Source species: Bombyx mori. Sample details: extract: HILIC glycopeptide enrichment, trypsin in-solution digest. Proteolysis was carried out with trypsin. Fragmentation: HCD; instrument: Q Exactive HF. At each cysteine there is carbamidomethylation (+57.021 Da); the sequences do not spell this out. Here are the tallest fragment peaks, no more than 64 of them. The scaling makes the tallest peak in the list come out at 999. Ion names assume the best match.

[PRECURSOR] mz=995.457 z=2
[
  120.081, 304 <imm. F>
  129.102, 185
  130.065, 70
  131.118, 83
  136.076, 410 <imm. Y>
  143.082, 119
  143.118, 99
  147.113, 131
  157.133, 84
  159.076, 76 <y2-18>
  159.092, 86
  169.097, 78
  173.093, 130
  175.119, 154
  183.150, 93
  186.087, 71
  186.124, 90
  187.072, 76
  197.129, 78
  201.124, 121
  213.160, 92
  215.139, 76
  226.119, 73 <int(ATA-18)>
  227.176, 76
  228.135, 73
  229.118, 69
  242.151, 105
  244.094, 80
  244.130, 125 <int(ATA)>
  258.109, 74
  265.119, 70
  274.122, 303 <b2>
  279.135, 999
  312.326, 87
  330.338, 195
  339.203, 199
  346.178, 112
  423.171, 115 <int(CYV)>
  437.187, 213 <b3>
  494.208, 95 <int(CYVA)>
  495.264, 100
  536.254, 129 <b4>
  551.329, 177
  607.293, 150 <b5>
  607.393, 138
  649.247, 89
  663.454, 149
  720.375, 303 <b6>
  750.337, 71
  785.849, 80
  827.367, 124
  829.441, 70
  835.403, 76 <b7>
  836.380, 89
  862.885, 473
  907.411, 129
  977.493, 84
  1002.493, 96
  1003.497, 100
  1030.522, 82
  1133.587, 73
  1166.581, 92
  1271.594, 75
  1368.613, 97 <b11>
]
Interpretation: LCYVALDFEQEMATAAAS (90%)
Monoisotopic mass: 1988.8860 Da
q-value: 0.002
Protein: Actin, muscle-type A1 (P07836)
Species: Bombyx mori
Neutral mass: 1988.899 Da
Order not shown by the fragments: L1-C2, F8-E11, M12-S18